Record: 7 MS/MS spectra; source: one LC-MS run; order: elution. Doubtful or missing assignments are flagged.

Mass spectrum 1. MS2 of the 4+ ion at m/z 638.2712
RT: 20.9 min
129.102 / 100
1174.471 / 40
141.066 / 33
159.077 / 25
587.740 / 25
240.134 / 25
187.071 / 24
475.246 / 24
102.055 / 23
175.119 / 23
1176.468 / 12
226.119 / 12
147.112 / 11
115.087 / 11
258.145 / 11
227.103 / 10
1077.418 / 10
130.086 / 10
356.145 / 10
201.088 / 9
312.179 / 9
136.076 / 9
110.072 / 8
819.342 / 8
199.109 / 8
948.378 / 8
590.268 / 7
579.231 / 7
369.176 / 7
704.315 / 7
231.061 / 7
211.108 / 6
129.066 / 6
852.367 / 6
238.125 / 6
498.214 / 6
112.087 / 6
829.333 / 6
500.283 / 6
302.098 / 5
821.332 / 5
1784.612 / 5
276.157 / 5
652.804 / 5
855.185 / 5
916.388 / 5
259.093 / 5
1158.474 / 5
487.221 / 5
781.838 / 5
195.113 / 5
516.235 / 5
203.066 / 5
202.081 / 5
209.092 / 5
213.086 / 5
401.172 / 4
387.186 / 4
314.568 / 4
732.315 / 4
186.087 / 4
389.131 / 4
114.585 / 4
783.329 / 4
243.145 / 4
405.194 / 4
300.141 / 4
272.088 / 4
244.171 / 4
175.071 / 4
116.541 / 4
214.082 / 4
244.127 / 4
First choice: ADDSSNKEAAEEKPEEDNDYHR as its M+1 isotope
Assignment confidence: 98%
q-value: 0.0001 | Protein's organism: Homo sapiens | Neutral mass: 2549.056 Da (M+1 peak) | Residues the ladder does not order: A1-D2, S5-K7, E8-K13
Identified fragments: y9 at 1174.471; a2 at 159.077; y9 2+ at 587.740; b2 at 187.071; y3 at 475.246; Imm-E at 102.055; y1 at 175.119; y8 at 1077.418; PEE internal at 356.145; y2 at 312.179; Imm-Y at 136.076; Imm-H at 110.072; y6 at 819.342; y7 at 948.378; y4 at 590.268; y9-NH3 2+ at 579.231; EEK-H2O internal at 369.176; y5 at 704.315; y3 2+ at 238.125; Imm-R-NH3 at 112.087; b8-H2O at 829.333; b3 at 302.098; y15 2+ at 916.388; y6-H2O 2+ at 401.172; EEK internal at 387.186; b4 at 389.131

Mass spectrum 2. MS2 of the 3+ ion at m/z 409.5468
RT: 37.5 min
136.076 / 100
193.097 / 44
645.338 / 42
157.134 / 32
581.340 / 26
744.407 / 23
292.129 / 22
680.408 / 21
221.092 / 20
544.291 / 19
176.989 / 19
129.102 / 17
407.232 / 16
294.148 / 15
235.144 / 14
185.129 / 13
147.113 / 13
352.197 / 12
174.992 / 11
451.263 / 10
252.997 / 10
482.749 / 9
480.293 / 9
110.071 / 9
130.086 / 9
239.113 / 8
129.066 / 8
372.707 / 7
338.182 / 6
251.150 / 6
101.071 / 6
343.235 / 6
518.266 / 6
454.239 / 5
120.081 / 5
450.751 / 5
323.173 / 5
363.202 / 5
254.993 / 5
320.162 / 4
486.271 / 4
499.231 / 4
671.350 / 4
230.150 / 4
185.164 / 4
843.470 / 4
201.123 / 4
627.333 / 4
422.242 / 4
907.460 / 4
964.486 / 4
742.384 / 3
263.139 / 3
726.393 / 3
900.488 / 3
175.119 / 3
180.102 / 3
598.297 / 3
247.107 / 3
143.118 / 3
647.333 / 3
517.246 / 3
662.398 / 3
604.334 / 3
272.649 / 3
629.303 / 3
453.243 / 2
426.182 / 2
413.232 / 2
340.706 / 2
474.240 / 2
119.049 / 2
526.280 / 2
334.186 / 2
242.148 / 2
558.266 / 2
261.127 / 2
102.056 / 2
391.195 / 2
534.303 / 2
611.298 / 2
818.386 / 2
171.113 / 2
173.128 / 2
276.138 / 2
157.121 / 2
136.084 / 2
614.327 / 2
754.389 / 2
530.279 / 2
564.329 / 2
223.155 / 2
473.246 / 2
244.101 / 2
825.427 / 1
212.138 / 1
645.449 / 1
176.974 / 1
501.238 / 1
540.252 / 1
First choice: no peptide assigned
Neutral mass: 1225.619 Da

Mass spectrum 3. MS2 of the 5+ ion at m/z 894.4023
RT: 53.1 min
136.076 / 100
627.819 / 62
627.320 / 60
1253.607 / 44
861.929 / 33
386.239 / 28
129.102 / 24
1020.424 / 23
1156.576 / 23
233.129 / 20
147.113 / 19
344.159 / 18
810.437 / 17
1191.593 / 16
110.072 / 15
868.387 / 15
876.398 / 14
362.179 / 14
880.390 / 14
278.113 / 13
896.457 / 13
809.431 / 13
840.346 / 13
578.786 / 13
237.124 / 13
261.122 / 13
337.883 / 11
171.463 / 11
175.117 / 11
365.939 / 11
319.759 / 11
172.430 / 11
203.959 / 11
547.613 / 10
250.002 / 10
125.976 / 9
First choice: QIHM(ox)VHKPDDDTDMYNTPYTYNAGLYN(deam)PPYSAQSHPAAK
Assignment confidence: 25%
Next best: QIHM(ox)VHKPDDDTDMYN(deam)TPYTYNAGLYNPPYSAQSHPAAK [10%]; QIHM(ox)VHKPDDDTDMYNTPYTYN(deam)AGLYNPPYSAQSHPAAK [10%]; Q(deam)IHM(ox)VHKPDDDTDMYNTPYTYNAGLYNPPYSAQSHPAAK [10%]
Neutral mass: 4466.975 Da
Identified fragments (top candidate): Imm-Y at 136.076; y12 2+ M+1 at 627.819; y12 2+ at 627.320; y12 at 1253.607; y4 at 386.239; y1-H2O at 129.102; b17-H2O 2+ at 1020.424; y11 at 1156.576; PY-CO internal at 233.129; y1 at 147.113; Imm-H at 110.072; b3-NH3 at 362.179; YN internal at 278.113; y9 at 896.457; y8 at 809.431; b14 2+ at 840.346; y11 2+ at 578.786; PY internal at 261.122

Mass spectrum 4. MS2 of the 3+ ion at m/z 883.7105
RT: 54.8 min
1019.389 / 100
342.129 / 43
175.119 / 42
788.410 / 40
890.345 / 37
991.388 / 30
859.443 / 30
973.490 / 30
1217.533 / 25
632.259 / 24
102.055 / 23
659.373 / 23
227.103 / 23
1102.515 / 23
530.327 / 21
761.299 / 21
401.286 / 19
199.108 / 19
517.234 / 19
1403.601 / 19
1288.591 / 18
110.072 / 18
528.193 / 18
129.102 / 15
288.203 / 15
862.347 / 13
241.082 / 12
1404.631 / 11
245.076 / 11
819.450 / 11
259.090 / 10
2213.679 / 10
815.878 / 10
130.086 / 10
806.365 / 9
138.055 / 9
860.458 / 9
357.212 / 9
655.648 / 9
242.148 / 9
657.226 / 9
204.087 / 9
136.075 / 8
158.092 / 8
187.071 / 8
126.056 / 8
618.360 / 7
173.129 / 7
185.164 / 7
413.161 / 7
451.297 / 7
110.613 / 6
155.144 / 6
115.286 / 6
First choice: SRTGDDEEEPEDADENAEEELLR as its M+1 isotope
Assignment confidence: 99%
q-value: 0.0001 | Protein's organism: Homo sapiens | Neutral mass: 2648.110 Da (M+1 peak) | Residues the ladder does not order: S1-D5, P10-E11, A13-E15
Identified fragments: b9 at 1019.389; PED internal at 342.129; y1 at 175.119; y6 at 788.410; b8 at 890.345; a9 at 991.388; y7 at 859.443; y8 at 973.490; b6 at 632.259; Imm-E at 102.055; y5 at 659.373; EP internal at 227.103; y4 at 530.327; b7 at 761.299; y3 at 401.286; EP-CO internal at 199.108; b5 at 517.234; y12 at 1403.601; y11 at 1288.591; PEDAD internal at 528.193; y2 at 288.203; a8 at 862.347; EE-H2O internal at 241.082; DE internal at 245.076; EE internal at 259.090; y14-H2O 2+ at 806.365; y1-NH3 at 158.092; DA internal at 187.071; PEDA internal at 413.161

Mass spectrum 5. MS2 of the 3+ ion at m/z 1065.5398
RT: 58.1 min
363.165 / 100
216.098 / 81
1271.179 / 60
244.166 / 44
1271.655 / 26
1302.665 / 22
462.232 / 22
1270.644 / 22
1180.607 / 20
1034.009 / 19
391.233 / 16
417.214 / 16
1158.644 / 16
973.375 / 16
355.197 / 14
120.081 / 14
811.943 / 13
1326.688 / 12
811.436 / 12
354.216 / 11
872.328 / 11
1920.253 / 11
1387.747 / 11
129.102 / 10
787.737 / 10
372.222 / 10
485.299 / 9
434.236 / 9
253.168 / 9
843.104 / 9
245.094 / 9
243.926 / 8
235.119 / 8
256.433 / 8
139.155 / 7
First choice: TNFVQPM(ox)PGEGLRPSLPTQAHTTQPTPFK as its M+1 isotope
Assignment confidence: 85%
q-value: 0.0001 | Protein's organism: Homo sapiens | Neutral mass: 3193.598 Da (M+1 peak) | Residues the ladder does not order: T1-N2, P6-M7, P8-Q19, A20-T26, P27-K29
Identified fragments: b3 at 363.165; b2 at 216.098; y24 2+ at 1302.665; b4 at 462.232; y22 2+ at 1180.607; b19 2+ at 1034.009; y3 at 391.233; Imm-F at 120.081; y1-H2O at 129.102; a4 at 434.236; PM(ox) internal at 245.094

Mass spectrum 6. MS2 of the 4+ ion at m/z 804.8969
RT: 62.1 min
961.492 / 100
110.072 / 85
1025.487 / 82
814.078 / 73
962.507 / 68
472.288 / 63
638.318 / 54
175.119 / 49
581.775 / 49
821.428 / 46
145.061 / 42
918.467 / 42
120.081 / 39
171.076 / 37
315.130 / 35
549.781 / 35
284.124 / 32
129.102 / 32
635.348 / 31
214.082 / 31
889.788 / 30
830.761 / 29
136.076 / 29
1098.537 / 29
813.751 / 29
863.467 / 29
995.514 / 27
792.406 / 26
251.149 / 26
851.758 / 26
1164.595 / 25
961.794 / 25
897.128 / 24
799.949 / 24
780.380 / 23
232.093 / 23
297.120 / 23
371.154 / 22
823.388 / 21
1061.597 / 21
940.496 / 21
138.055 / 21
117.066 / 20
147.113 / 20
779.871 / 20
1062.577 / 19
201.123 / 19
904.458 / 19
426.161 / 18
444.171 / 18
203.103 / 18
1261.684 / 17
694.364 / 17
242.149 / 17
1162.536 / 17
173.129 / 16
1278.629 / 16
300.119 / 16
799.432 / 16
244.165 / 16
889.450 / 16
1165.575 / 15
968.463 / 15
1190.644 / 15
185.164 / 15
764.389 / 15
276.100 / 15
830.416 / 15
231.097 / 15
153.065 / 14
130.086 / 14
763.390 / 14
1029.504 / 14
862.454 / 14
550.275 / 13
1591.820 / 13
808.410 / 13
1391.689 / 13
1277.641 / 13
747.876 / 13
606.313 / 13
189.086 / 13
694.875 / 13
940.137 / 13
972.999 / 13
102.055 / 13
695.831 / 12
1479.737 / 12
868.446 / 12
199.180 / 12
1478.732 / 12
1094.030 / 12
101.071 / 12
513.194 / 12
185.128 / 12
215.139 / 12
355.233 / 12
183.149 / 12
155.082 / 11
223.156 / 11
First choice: SGSTESLNPRPQTTISPADLHGM(ox)WYPTVR as its M+2 isotope
Assignment confidence: 90%
Next best: SGSTESLNPRPQ(deam)TTISPADLHGM(ox)WYPTVR as its M+1 isotope [5%]
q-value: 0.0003 | Protein's organism: Homo sapiens | Neutral mass: 3215.558 Da (M+2 peak) | Residues the ladder does not order: S1-G2, P9-R10, P11-I15, P17-A18, P26-V28
Identified fragments (top candidate): y25 3+ at 961.492; Imm-H at 110.072; y8 at 1025.487; y4 at 472.288; y10 2+ at 638.318; y1 at 175.119; y9 2+ at 581.775; y6 at 821.428; b2 at 145.061; y24 3+ at 918.467; ST-H2O internal at 171.076; b4-H2O at 315.130; PAD internal at 284.124; y5 at 635.348; b3-H2O at 214.082; y23 3+ M+1 at 889.788; Imm-Y at 136.076; y21 3+ at 813.751; LH internal at 251.149; y22 3+ at 851.758; y13 2+ M+1 at 780.380; b3 at 232.093; SPAD internal at 371.154; y14 2+ at 823.388; a2 at 117.066; y13 2+ at 779.871; SL internal at 201.123; b18-NH3 2+ at 904.458; b5-H2O at 444.171; TT internal at 203.103; y9 at 1162.536; SL-CO internal at 173.129; y23 3+ at 889.450; y7 at 968.463; TE internal at 231.097; b10 at 1029.504; y13-CH4SO 2+ at 747.876; ST internal at 189.086; Imm-E at 102.055; y11 2+ at 695.831; b17-H2O 2+ at 868.446; Imm-Q at 101.071; TI internal at 215.139; LH-CO internal at 223.156

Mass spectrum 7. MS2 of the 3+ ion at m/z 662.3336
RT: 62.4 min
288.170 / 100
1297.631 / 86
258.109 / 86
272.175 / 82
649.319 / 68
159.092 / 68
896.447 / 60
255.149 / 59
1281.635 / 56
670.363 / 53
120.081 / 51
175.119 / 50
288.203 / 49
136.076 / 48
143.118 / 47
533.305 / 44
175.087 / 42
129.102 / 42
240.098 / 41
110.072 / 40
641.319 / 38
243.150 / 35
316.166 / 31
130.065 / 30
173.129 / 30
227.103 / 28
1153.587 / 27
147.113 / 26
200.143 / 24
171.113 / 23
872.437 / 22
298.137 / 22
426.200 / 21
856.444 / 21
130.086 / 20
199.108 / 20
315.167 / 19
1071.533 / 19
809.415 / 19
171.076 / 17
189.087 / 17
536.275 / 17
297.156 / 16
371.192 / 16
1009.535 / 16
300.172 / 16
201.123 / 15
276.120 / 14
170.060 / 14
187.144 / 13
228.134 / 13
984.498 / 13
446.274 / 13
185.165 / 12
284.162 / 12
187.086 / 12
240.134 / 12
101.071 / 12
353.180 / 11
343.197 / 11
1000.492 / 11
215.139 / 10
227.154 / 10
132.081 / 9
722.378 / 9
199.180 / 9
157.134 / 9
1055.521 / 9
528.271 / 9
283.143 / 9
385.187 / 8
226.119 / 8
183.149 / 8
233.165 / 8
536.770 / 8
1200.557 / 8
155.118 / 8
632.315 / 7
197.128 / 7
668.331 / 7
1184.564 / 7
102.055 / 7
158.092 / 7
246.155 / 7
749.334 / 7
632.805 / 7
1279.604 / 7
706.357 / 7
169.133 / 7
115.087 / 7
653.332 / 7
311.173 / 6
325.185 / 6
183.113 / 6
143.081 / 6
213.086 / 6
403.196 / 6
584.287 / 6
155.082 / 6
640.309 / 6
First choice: unassigned
Neutral mass: 1983.979 Da

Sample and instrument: The biological material was derived from Homo sapiens. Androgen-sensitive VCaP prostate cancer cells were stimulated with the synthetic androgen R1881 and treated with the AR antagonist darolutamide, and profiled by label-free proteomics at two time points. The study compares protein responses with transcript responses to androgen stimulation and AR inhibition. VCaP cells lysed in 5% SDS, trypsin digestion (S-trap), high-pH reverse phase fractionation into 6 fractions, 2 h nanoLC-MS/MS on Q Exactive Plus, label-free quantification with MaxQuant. Sample conditions: strain: VCaP; material: prostate cancer cell line. Cleavage enzyme: trypsin. Instrument: Q Exactive Plus (fragmentation by HCD).